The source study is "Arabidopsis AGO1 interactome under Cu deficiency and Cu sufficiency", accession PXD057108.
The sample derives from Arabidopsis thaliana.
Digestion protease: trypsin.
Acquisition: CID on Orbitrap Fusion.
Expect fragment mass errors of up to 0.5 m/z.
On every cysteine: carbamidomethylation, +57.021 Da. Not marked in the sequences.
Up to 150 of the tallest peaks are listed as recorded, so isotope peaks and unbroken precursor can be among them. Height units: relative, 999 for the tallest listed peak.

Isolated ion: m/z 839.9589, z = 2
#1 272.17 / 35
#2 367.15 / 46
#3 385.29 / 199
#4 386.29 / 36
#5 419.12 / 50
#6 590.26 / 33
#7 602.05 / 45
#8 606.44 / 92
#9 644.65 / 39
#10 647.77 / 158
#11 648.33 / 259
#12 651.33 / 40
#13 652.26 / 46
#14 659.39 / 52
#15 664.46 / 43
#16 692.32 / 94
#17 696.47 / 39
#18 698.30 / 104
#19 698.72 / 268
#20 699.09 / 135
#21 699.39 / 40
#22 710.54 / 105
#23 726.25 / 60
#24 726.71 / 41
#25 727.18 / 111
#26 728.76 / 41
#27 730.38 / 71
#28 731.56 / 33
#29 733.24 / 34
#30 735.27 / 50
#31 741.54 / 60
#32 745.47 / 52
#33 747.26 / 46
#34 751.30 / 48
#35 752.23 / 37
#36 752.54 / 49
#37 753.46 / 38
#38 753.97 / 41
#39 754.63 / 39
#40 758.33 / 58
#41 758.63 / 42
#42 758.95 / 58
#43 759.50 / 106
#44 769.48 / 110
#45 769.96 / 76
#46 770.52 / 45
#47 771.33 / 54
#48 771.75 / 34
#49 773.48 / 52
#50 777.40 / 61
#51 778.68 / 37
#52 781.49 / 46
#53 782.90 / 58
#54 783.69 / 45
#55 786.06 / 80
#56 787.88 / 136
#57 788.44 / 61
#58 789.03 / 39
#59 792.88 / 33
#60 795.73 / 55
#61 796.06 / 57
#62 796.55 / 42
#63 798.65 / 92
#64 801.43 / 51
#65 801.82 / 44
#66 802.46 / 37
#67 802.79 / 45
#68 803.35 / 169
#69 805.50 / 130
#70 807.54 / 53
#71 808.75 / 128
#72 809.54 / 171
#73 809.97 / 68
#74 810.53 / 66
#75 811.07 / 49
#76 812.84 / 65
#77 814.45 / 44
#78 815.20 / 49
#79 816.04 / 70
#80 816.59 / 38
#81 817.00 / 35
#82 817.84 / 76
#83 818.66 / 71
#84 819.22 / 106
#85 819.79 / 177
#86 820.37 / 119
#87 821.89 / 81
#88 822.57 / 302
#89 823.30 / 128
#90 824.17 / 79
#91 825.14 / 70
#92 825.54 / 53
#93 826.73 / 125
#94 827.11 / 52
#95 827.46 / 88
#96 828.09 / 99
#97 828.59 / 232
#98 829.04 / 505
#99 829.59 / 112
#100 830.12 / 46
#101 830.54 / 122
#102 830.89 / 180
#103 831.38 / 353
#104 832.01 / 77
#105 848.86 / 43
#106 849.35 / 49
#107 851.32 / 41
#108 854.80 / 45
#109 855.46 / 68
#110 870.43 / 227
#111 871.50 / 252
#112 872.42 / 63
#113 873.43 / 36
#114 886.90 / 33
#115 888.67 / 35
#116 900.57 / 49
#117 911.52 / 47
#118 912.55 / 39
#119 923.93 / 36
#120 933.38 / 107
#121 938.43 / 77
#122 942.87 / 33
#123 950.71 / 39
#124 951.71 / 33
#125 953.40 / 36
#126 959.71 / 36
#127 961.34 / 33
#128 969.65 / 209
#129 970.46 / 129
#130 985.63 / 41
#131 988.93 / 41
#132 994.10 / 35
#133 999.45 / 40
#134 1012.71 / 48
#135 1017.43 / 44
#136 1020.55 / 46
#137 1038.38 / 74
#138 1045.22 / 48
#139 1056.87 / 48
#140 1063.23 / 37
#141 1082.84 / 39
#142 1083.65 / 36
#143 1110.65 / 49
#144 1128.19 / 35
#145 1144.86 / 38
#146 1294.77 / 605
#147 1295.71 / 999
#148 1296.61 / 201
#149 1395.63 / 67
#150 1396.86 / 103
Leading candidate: LGITPDLVTYNTMIK (confident)
Modified residues: none | Formula: C76H127N17O23S | Precursor mass error: +1.3 ppm | Explained intensity: 17% | Backbone bonds with an ion: 5 of 14 | Order taken from the database: L1-T4, P5-L7, N11-K15
Fragment annotation: b4 (385.29) | b4 isotope (386.29) | y5 (606.44) | b7 (710.54) | y6 (769.48) | b8 (809.54) | prec-H2O^2 (831.38) | y7 (870.43) | y8 (969.65) | y8 isotope (970.46) | y11 (1294.77)